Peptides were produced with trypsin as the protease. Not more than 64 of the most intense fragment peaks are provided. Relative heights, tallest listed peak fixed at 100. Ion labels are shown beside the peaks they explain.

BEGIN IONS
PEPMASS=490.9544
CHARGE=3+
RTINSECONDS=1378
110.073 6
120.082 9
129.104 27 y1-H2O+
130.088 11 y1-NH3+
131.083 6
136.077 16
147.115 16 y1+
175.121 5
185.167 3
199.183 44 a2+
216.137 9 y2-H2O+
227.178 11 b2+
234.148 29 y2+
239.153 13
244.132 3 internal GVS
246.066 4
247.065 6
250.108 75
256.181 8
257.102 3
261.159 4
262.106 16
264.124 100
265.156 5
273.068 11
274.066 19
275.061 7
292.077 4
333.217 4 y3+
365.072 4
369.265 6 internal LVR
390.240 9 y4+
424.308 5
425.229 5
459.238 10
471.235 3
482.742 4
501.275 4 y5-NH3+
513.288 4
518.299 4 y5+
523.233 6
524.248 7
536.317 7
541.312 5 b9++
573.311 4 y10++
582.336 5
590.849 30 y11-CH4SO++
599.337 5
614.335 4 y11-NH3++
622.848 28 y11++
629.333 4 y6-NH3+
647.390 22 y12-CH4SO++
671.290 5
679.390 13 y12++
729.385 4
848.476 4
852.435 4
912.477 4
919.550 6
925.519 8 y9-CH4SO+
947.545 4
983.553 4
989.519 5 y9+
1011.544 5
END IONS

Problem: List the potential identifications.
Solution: {"LLVRPVM(ox)QQGVSK": "99%"}

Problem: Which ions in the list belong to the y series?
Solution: y1, y2, y3, y4, y5, y9, y10, y11 and y12.

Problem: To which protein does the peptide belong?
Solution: Glucosidase II subunit alpha (GCS2alpha, Q7KMM4), residues 729 to 741.